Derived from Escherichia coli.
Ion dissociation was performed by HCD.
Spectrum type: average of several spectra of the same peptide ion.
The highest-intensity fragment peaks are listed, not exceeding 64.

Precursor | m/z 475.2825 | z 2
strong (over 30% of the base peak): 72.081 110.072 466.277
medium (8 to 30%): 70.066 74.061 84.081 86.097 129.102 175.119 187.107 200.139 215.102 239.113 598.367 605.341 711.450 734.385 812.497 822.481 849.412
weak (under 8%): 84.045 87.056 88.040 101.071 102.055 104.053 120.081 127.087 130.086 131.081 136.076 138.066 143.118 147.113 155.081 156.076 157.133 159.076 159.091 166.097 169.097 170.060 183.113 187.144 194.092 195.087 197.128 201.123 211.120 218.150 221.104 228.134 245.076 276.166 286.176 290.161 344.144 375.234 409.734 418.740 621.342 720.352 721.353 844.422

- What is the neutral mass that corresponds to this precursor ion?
  948.550 Da, found by subtracting 1.00728 from the m/z and multiplying the difference by 2.

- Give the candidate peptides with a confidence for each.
    HTLGVRPGL: near certain, 99%

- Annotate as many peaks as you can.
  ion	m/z
y3	286.176
y6	598.367
y7	711.450
y8	812.497
b2	239.113
b8 2+	409.734
b2-H2O	221.104
a2	211.120
prec-H2O 2+	466.277
internal PG-CO	127.087
internal PG	155.081
imm P	70.066
imm V	72.081
imm T	74.061
imm L/I	86.097
imm H	110.072

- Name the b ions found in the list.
  b2 and b8.

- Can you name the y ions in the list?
  y3, y6, y7 and y8.

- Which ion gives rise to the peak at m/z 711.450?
  m/z 711.450 is due to y7, that is, the last 7 residues (LGVRPGL), charge 1+.

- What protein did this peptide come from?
  5,10-methylenetetrahydrofolate reductase (metF, P0AEZ1), residues 288 to 296.